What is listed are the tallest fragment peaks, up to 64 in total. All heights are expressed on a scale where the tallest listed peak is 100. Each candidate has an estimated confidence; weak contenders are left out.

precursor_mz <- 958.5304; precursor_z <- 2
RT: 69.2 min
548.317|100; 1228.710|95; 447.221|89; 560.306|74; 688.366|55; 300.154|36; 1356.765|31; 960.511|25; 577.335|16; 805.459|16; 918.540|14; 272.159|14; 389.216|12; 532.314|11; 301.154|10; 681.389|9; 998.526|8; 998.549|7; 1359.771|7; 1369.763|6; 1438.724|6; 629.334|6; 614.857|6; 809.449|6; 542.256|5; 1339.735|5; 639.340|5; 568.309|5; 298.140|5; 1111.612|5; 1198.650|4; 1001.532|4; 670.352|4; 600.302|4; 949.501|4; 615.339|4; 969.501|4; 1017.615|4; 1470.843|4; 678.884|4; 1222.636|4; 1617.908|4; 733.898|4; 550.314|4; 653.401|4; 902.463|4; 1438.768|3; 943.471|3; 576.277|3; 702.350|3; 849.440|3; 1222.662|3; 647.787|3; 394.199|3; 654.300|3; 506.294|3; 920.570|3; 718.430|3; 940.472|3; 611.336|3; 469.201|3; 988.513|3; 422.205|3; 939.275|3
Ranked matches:
#1 [Carbamidomethyl]-LEFIQPNVISGIPIYR (fair, 75%)
#2 something else (speculative, 25%)
Observed mass: 1915.046 Da
Labelled peaks: 548.317 -> y4 | 718.430 -> y6 +GI | 805.459 -> y7 +S | 918.540 -> y8 +I | 1017.615 -> y9 +V | 1228.710 -> y11 +PN | 614.857 -> y11++ | 1356.765 -> y12 +Q | 678.884 -> y12++ | 300.154 -> b2 +[Carbamidomethyl]-LE | 447.221 -> b3 +F | 560.306 -> b4 +I | 688.366 -> b5 +Q | 998.526 -> b8 +PNV | 1111.612 -> b9 +I | 1198.650 -> b10 +S | 1339.735 -> y12-NH3 | 670.352 -> b5-H2O | 272.159 -> a2 | 532.314 -> a4 | 389.216 -> internal FIQ | 568.309 -> internal PNVISG

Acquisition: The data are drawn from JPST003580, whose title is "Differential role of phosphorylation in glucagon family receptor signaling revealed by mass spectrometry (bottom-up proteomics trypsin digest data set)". The sample material stems from Homo sapiens. The study asks which C-terminal tail residues of glucagon-family class B1 GPCRs (GCGR, GIPR, GLP-1R) become phosphorylated after agonist stimulation. In this bottom-up dataset, HEK293-derived cells transiently expressing FLAG-tagged GCGR or GIPR were stimulated for 10 min with 1 µM native peptide agonist or DMSO vehicle. In a further GCGR experiment, cells were treated with a biotinylated agonist or antagonist and the receptor was enriched on streptavidin. Receptors were immunoprecipitated or enriched and digested with trypsin for phosphopeptide quantification. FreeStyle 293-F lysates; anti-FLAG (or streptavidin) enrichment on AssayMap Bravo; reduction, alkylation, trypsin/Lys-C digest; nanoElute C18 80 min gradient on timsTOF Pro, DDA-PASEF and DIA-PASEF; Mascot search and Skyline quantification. Conditions of this sample: strain: FreeStyle 293-F; material: cells; treatment: biotinylated GCGR agonist; dose: 1 µM; time: 10 min. Proteolytic enzyme: trypsin.